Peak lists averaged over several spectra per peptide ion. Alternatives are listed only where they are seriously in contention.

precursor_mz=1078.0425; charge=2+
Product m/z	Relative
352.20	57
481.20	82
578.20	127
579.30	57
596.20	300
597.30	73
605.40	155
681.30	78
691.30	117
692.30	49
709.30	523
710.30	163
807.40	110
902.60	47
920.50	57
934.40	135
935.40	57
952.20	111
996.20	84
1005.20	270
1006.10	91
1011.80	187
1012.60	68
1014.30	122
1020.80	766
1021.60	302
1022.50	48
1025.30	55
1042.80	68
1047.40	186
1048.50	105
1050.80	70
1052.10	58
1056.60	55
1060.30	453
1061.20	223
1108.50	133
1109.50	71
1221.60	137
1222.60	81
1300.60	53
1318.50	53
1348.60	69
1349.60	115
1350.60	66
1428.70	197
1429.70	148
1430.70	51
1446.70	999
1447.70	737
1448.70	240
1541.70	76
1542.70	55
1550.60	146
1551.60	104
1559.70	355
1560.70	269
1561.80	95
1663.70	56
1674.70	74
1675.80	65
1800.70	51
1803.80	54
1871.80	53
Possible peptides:
#1 DHVEDLPGALSTLSDLHAHK (0.99)
PTMs: none
Chemical formula: C93H147N27O32
Monoisotopic mass: 2154.0705 Da
Species: Rattus norvegicus
Residues whose order the peaks leave open: G8-A9, S11-T12, S14-D15
Fragment ions: 605.40 = y5, 807.40 = y7, 920.50 = y8, 1108.50 = y10, 1221.60 = y11, 1349.60 = y13, 1446.70 = y14, 1559.70 = y15, 1674.70 = y16, 1803.80 = y17, 952.20 = y18^2+, 1020.80 = y19^2+, 352.20 = b3, 481.20 = b4, 596.20 = b5, 709.30 = b6, 934.40 = b9, 1047.40 = b10, 1348.60 = b13, 1550.60 = b15, 1663.70 = b16, 1800.70 = b17, 1871.80 = b18, 1005.20 = b19^2+, 1428.70 = y14-H2O, 1541.70 = y15-H2O, 578.20 = b5-H2O, 691.30 = b6-H2O, 681.30 = a6, 579.30 = b5-H2O isotope, 597.30 = b5 isotope, 692.30 = b6-H2O isotope, 710.30 = b6 isotope, 935.40 = b9 isotope, 1048.50 = b10 isotope, 1109.50 = y10 isotope, 1222.60 = y11 isotope, 1350.60 = y13 isotope, 1447.70 = y14 isotope, 1551.60 = b15 isotope, 1560.70 = y15 isotope, 1675.80 = y16 isotope

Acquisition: The sample comes from Rattus norvegicus. Fragmented by CID. Low-resolution MS/MS; allow 0.5 m/z on fragment masses.